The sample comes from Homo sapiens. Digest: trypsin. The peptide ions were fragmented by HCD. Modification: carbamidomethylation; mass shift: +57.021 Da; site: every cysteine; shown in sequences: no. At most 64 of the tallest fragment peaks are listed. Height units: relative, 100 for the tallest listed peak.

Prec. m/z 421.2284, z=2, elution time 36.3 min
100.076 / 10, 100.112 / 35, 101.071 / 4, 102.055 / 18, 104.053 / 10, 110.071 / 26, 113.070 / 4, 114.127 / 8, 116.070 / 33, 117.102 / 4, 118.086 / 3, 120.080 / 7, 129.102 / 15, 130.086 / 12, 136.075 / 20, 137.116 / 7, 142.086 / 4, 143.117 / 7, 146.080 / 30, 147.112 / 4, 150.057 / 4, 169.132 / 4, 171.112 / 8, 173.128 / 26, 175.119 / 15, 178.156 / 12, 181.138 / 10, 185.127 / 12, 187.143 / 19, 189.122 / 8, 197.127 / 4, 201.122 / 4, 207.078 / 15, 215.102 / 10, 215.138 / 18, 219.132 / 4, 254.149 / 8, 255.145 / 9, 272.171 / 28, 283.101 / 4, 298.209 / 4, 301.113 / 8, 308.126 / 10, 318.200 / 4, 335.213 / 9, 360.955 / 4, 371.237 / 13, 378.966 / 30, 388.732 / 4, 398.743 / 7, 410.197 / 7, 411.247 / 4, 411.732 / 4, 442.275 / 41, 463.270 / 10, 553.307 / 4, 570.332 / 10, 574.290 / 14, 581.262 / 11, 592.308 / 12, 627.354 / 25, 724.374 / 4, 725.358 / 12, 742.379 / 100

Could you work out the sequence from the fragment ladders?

The uncharged mass of the precursor at m/z 421.2284 (2+) is 840.442 Da.

y ladder, starting at 19.018 for water plus a proton, read from the C-terminus:
y1 175.119: +156.101 = R
y2 272.171: +97.052 = P
y3 371.237: +99.066 = V
y4 442.275: +71.038 = A
y5 570.332: +128.057 = Q
y6 627.354: +57.022 = G
y7 742.379: +115.025 = a mass that would fit D
Final y -> MH+: 99.07 = V

Putting the steps together: V<gap 115.025>GQAVPR. This is not a full sequence.

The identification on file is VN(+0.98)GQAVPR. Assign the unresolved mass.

115.025: N(+0.98), 115.027 by calculation
Peptide mass: 840.445 Da (calculated).

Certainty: 99%
Peak annotations:
742.379 y7
442.275 y4
272.171 y2
627.354 y6
175.119 y1
371.237 y3
725.358 y7-17
215.102 b2
570.332 y5
255.145 y2-17
301.113 internal N(+0.98)GQ
553.307 y5-17
101.071 imm Q